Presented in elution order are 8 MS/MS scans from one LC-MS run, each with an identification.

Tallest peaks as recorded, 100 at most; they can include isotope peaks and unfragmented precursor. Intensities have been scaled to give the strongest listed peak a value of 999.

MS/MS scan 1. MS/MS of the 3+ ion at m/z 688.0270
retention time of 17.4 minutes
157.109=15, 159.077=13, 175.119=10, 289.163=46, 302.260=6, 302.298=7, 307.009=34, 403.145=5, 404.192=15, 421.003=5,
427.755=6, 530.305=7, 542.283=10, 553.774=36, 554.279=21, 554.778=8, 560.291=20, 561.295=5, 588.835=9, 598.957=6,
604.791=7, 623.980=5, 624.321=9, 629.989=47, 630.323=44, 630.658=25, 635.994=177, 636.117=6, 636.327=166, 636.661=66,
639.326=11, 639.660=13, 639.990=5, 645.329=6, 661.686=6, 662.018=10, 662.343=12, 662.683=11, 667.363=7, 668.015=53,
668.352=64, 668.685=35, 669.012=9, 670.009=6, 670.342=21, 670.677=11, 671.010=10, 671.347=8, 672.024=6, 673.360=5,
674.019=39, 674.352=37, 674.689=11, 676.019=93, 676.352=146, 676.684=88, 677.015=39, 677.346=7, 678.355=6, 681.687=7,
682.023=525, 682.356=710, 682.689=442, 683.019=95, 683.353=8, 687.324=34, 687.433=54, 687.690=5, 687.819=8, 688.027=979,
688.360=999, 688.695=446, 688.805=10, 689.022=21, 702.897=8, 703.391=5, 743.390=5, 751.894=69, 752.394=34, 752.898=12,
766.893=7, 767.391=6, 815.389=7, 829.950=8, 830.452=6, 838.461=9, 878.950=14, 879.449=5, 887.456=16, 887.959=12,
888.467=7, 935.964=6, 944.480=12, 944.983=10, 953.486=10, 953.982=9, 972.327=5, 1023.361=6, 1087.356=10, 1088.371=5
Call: KSASRPARPGPAPGGDRDGGR
Confidence: 90%
Lower-ranked matches: none
PTMs: none
Formula: C83H140N34O28
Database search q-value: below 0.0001
From protein: Plectin/eS10 N-terminal domain-containing protein (Esi_0071_0067, D7G639)
Species: Ectocarpus siliculosus
Measured neutral mass: 2061.059 Da
Residues whose order the peaks leave open: S2-R5, P6-R8, P9-A12, P13-D16
Marked peaks: y1-H2O at 157.109, SA internal at 159.077, y1 at 175.119, y3 at 289.163, y4 at 404.192, b8^2+ at 427.755, b5 at 530.305, y5-H2O at 542.283, y5 at 560.291, y5 M+1 at 561.295, b12^2+ at 588.835, y13^2+ at 604.791, y20^3+ at 645.329, precursor-H2O^3+ at 682.023, precursor-H2O^3+ M+1 at 682.356, precursor-H2O^3+ M+2 at 682.689, precursor-H2O^3+ M+3 at 683.019, precursor^3+ at 688.027, precursor^3+ M+1 at 688.360, precursor^3+ M+2 at 688.695, b16-NH3^2+ at 743.390, b16^2+ at 751.894, b16^2+ M+1 at 752.394, b16^2+ M+2 at 752.898, y16^2+ at 766.893, y16^2+ M+1 at 767.391, b17^2+ at 829.950, b17^2+ M+1 at 830.452, b18-NH3^2+ at 878.950, b18-NH3^2+ M+1 at 879.449, b18^2+ at 887.456, b18^2+ M+1 at 887.959, b18^2+ M+2 at 888.467, b20-NH3^2+ at 935.964, b20^2+ at 944.480, b20^2+ M+1 at 944.983

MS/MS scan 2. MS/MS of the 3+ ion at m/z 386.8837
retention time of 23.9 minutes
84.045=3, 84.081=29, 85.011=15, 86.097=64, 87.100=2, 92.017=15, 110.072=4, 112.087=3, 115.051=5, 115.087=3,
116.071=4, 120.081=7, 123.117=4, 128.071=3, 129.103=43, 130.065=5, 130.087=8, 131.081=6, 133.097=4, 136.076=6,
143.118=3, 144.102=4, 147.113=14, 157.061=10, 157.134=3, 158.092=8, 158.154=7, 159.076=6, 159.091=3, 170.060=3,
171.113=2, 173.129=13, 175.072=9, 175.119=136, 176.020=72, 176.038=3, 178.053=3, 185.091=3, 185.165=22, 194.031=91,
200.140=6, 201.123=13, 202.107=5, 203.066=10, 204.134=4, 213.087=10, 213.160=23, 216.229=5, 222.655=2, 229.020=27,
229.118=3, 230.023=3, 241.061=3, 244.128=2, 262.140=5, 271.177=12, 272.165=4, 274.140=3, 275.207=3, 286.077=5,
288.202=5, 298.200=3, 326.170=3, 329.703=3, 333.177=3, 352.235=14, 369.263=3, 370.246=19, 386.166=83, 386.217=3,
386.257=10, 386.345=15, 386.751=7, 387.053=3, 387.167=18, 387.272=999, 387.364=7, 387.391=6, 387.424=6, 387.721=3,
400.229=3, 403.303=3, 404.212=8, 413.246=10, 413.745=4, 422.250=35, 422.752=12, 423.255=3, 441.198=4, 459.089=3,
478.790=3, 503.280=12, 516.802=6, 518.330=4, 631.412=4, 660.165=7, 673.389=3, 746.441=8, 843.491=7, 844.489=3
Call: SDIPDIDKKK
Confidence: 99%
Lower-ranked matches: none
PTMs: none
Formula: C50H87N13O18
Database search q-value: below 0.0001
From protein: Autophagy-related protein (Atg8, D7G2U5)
Species: Ectocarpus siliculosus
Measured neutral mass: 1157.629 Da
Residues whose order the peaks leave open: S1-D2
Marked peaks: imm(K-NH3) at 84.081, imm(L/I) at 86.097, imm(L/I) M+1 at 87.100, y1-H2O at 129.103, y1-NH3 at 130.087, y1 at 147.113, a2 at 175.072, b2 at 203.066, y2 at 275.207, y3 at 403.303, y7-H2O^2+ at 413.246, y7-H2O^2+ M+1 at 413.745, y7^2+ at 422.250, y7^2+ M+1 at 422.752, y7^2+ M+2 at 423.255, y8^2+ at 478.790, y4 at 518.330, y5 at 631.412, y6 at 746.441, y7 at 843.491, y7 M+1 at 844.489

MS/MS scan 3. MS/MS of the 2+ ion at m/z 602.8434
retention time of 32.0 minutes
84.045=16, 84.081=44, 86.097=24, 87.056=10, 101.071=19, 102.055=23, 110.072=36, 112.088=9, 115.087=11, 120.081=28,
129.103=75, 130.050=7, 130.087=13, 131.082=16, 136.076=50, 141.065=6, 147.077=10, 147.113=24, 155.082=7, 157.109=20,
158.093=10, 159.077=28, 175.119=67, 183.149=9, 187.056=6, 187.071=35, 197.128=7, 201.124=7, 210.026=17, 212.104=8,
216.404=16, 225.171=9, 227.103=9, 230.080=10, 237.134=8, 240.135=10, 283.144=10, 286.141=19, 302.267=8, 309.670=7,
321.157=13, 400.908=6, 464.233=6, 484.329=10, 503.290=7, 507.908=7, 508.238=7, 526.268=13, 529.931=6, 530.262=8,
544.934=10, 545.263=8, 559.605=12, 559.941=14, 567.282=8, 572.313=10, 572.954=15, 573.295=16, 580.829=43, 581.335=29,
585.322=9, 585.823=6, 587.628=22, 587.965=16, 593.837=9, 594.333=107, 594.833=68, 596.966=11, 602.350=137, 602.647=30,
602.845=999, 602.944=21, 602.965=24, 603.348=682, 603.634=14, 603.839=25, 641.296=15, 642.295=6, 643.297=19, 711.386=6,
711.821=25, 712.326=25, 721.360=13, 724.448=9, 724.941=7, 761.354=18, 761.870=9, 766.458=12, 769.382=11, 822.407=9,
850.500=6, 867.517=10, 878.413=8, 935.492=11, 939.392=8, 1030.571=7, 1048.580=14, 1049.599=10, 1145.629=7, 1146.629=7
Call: RLLTPNATYR
Confidence: 99%
Lower-ranked matches: none
PTMs: none
Formula: C53H89N17O15
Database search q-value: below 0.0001
From protein: cGMP-dependent protein kinase (Esi_0090_0003, D8LTW0)
Species: Ectocarpus siliculosus
Measured neutral mass: 1203.672 Da
Residues whose order the peaks leave open: P5-A7
Marked peaks: imm(L/I) at 86.097, imm(N) at 87.056, imm(R-NH3) at 112.088, imm(Y) at 136.076, y1-H2O at 157.109, y1-NH3 at 158.093, y1 at 175.119, y2-NH3 at 321.157, b4 at 484.329, precursor-H2O^2+ at 593.837, precursor-NH3^2+ at 594.333, precursor-NH3^2+ M+1 at 594.833, precursor^2+ at 602.845, precursor^2+ M+1 at 603.348, y6 at 721.360, b7 at 766.458, y7 at 822.407, b8 at 867.517, y8 at 935.492, b9 at 1030.571, y9 at 1048.580

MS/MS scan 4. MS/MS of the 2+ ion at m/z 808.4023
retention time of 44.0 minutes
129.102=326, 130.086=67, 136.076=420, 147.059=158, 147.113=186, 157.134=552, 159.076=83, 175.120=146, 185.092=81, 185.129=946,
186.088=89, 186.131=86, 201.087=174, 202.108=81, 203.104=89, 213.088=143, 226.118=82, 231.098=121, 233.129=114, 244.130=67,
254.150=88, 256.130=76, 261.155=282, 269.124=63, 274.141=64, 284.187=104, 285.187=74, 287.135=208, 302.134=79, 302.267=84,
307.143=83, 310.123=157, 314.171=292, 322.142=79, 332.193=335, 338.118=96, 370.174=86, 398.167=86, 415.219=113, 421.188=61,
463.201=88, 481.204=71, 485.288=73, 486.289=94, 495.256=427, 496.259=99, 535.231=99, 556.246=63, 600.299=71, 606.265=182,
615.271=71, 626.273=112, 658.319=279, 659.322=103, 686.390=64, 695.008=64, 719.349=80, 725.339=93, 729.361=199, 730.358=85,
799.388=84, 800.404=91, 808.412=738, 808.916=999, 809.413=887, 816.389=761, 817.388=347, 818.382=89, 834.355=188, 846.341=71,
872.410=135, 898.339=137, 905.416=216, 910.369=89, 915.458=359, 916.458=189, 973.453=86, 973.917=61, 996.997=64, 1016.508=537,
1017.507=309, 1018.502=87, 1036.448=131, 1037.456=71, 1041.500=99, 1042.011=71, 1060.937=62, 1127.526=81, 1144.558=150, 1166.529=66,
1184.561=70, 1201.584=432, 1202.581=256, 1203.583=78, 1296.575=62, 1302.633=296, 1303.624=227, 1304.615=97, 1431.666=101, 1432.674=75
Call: LAETGQTVSAYYANK
Confidence: 99%
Lower-ranked matches: none
PTMs: none
Formula: C71H110N18O25
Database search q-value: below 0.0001
From protein: Enoyl-Coenzyme A hydratase/3-hydroxyacyl Coenzyme A dehydrogenase (Esi_0063_0042, D7G579)
Species: Ectocarpus siliculosus
Measured neutral mass: 1614.790 Da
Residues whose order the peaks leave open: L1-A2
Marked peaks: y1-H2O at 129.102, y1-NH3 at 130.086, imm(Y) at 136.076, y1 at 147.113, a2 at 157.134, TG internal at 159.076, b2 at 185.129, GQ internal at 186.088, b2 M+1 at 186.131, AE internal at 201.087, ET-CO internal at 203.104, ET-H2O internal at 213.088, ET internal at 231.098, y2-NH3 at 244.130, y2 at 261.155, TGQ-H2O internal at 269.124, TGQ internal at 287.135, AET internal at 302.134, b3 at 314.171, SAY internal at 322.142, y3 at 332.193, b4 at 415.219, y4 at 495.256, y4 M+1 at 496.259, b6 at 600.299, y5 at 658.319, y5 M+1 at 659.322, y6 at 729.361, y6 M+1 at 730.358, y7 at 816.389, y7 M+1 at 817.388, y8 at 915.458, y8 M+1 at 916.458, y9 at 1016.508, y9 M+1 at 1017.507, y9 M+2 at 1018.502, y10-NH3 at 1127.526, y10 at 1144.558, y11-NH3 at 1184.561, y11 at 1201.584, y11 M+1 at 1202.581, y11 M+2 at 1203.583, y12 at 1302.633, y13 at 1431.666, y13 M+1 at 1432.674

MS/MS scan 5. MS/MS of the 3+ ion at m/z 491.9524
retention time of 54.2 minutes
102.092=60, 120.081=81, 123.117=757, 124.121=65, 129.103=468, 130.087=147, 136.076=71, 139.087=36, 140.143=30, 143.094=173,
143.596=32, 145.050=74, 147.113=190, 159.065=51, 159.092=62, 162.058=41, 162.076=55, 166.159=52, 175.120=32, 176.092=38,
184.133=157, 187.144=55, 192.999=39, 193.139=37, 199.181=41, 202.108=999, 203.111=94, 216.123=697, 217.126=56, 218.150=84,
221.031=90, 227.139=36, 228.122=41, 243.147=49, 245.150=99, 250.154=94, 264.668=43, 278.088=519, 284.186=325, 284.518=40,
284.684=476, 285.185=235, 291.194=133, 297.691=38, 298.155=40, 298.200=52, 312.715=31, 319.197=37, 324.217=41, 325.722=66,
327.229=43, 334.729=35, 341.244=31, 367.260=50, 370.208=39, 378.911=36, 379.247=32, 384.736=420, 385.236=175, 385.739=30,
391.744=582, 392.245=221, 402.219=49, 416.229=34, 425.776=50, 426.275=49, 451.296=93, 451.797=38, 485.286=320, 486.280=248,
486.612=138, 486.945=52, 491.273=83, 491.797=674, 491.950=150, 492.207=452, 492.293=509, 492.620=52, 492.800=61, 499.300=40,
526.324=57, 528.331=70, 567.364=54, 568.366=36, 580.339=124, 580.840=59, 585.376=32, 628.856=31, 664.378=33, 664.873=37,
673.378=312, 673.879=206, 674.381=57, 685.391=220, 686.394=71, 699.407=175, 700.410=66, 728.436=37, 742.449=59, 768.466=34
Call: KWEEIRSLLTAK
Confidence: 99%
Lower-ranked matches: none
PTMs: none
Formula: C67H112N18O19
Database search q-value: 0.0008
From protein: Extrinsic protein in photosystem II (Esi_0099_0089, D8LUC2)
Species: Ectocarpus siliculosus
Measured neutral mass: 1472.835 Da
Residues whose order the peaks leave open: I5-L9
Marked peaks: y1-H2O at 129.103, y1-NH3 at 130.087, y1 at 147.113, imm(W) at 159.092, y2 at 218.150, b2-NH3 at 298.155, y3 at 319.197, a3 at 416.229, y8^2+ at 451.296, y8^2+ M+1 at 451.797, precursor-NH3^3+ at 486.280, precursor-NH3^3+ M+1 at 486.612, precursor-NH3^3+ M+2 at 486.945, precursor^3+ at 491.950, y10^2+ at 580.339, y10^2+ M+1 at 580.840, b10^2+ at 628.856, b11^2+ at 664.378, y11-NH3^2+ at 664.873, y11^2+ at 673.378, y11^2+ M+1 at 673.879, y11^2+ M+2 at 674.381

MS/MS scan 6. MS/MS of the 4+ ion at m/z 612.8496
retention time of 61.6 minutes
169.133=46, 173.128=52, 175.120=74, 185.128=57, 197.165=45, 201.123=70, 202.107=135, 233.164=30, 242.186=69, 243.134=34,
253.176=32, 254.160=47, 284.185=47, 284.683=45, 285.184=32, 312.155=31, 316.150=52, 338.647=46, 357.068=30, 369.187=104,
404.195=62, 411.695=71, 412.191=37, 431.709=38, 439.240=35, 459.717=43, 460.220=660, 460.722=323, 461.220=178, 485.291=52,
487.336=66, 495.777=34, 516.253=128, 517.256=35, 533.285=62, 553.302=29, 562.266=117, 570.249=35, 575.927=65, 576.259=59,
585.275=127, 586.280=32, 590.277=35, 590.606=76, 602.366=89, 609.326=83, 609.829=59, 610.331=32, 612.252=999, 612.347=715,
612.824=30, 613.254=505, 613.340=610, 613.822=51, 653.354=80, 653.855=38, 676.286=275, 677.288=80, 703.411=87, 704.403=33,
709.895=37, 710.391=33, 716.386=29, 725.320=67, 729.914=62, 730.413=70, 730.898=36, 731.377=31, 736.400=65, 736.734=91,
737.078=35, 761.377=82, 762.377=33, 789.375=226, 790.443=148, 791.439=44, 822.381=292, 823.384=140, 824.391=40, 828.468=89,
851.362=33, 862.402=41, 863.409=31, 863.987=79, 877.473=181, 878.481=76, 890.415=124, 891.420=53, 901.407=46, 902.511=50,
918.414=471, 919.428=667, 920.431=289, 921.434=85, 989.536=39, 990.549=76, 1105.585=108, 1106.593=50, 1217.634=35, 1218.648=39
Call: KLPVDKTTFISIDLSSTDAIRK
Confidence: 99%
Lower-ranked matches: none
PTMs: none
Formula: C109H186N28O35
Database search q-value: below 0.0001
From protein: Short-chain dehydrogenase (Esi_0089_0063, D7G8H3)
Species: Ectocarpus siliculosus
Measured neutral mass: 2447.369 Da
Residues whose order the peaks leave open: K1-L2, P3-F9, S11-I12, A19-K22
Marked peaks: b2 at 242.186, y8^2+ at 439.240, y4 at 487.336, y9^2+ at 495.777, y10^2+ at 553.302, y5 at 602.366, y12^2+ at 653.354, y12^2+ M+1 at 653.855, y6 at 703.411, y13^2+ at 709.895, y13^2+ M+1 at 710.391, b13^2+ at 729.914, b13^2+ M+1 at 730.413, y20^3+ at 736.400, y20^3+ M+1 at 736.734, y7 at 790.443, y7 M+1 at 791.439, y8 at 877.473, y8 M+1 at 878.481, y9 at 990.549, y10 at 1105.585, y10 M+1 at 1106.593

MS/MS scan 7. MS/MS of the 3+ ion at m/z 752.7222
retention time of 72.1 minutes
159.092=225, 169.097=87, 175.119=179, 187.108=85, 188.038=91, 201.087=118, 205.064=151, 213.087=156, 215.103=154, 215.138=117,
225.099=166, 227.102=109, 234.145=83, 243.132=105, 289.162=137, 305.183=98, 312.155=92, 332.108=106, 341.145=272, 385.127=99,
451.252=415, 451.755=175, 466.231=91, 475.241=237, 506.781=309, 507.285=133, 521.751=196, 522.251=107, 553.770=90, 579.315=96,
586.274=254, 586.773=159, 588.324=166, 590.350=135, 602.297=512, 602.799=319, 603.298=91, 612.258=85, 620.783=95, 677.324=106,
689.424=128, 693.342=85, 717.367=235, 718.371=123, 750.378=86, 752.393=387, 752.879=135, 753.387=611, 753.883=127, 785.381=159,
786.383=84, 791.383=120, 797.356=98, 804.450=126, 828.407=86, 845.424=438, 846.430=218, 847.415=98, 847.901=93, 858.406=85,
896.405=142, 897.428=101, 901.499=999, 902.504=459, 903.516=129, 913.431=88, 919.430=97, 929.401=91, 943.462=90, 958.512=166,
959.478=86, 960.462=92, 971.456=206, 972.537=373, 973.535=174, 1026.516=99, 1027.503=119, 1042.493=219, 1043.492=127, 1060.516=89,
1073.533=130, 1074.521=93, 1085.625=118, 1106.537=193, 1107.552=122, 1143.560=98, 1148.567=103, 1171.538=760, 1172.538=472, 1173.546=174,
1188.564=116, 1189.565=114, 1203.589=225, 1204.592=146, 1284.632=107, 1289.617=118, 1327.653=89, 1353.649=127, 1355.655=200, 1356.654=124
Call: LEEREGAWAEIAPDVATIASK
Confidence: 99%
Lower-ranked matches: none
PTMs: none
Formula: C99H158N26O34
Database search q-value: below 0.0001
From protein: TolA protein (Esi_0030_0106, D8LKJ5)
Species: Ectocarpus siliculosus
Measured neutral mass: 2255.145 Da
Residues whose order the peaks leave open: L1-E2, E3-A7, A16-I18, S20-K21
Marked peaks: imm(W) at 159.092, a2 at 215.138, y2 at 234.145, b2 at 243.132, y3 at 305.183, PDV internal at 312.155, y9^2+ at 451.252, y9^2+ M+1 at 451.755, b9^2+ at 521.751, b9^2+ M+1 at 522.251, b10^2+ at 586.274, b10^2+ M+1 at 586.773, y6 at 590.350, y7 at 689.424, b7 at 785.381, b7 M+1 at 786.383, y8 at 804.450, y9 at 901.499, y9 M+1 at 902.504, a8 at 943.462, b8 at 971.456, y10 at 972.537, y10 M+1 at 973.535, b9 at 1042.493, b9 M+1 at 1043.492, y11 at 1085.625, b10 at 1171.538, b10 M+1 at 1172.538, b10 M+2 at 1173.546, b11 at 1284.632, b12 at 1355.655, b12 M+1 at 1356.654
Probable second peptide in the scan: VDTDDIQELWNR (2+, m/z 752.36): y1 at 175.119, b2 at 215.103, y2 at 289.162, y3 at 475.241, y4 at 588.324, y5 at 717.367, y6 at 845.424, y7 at 958.512, y8 at 1073.533, y9 at 1188.564, y10 at 1289.617

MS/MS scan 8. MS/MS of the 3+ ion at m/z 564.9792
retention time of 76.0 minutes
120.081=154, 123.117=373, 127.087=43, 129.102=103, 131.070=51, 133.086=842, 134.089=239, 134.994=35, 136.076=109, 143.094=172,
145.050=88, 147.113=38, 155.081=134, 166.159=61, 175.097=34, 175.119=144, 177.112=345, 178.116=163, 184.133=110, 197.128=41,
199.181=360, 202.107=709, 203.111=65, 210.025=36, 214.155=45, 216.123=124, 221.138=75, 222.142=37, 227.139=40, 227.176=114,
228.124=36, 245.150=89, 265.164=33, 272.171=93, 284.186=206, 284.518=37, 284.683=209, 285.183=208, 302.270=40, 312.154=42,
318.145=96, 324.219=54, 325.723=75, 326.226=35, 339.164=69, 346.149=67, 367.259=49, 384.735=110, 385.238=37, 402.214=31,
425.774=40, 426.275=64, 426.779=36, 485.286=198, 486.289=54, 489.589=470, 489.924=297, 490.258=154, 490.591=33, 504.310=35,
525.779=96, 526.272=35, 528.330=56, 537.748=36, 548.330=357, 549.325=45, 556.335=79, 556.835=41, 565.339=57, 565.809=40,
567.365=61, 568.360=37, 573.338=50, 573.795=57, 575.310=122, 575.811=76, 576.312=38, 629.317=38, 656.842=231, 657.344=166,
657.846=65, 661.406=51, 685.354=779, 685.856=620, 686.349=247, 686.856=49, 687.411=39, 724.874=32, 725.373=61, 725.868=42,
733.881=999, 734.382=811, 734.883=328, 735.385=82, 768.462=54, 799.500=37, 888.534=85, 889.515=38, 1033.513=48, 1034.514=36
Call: LLPGYVSGIREWFR
Confidence: 99%
Lower-ranked matches: none
PTMs: none
Formula: C81H121N21O19
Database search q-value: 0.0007
From protein: inorganic diphosphatase (IPY, D7FKG7)
Species: Ectocarpus siliculosus
Measured neutral mass: 1691.916 Da
Residues whose order the peaks leave open: S7-F13
Marked peaks: imm(F) at 120.081, imm(Y) at 136.076, y1 at 175.119, a2 at 199.181, b2 at 227.176, PGY internal at 318.145, y12^3+ at 489.589, y12^3+ M+1 at 489.924, y3-H2O at 490.258, y8^2+ at 525.779, y9^2+ at 575.310, y9^2+ M+1 at 575.811, y9^2+ M+2 at 576.312, y10^2+ at 656.842, y10^2+ M+1 at 657.344, y10^2+ M+2 at 657.846, y11^2+ at 685.354, y11^2+ M+1 at 685.856, y12-H2O^2+ at 724.874, y12-NH3^2+ at 725.373, y12-NH3^2+ M+1 at 725.868, y12^2+ at 733.881, y12^2+ M+1 at 734.382, y12^2+ M+2 at 734.883, y12^2+ M+3 at 735.385, y8-NH3 at 1033.513, y8-NH3 M+1 at 1034.514

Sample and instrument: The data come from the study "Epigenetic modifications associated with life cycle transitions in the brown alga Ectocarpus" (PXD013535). The analysed material came from Ectocarpus siliculosus. Experimental condition: strain: Ec32; material: histones from isolated nuclei; extract: acid-extracted histones, SDS-PAGE gel band, protease digest. Enzyme: trypsin. How were the spectra acquired? On Q Exactive HF-X, using HCD.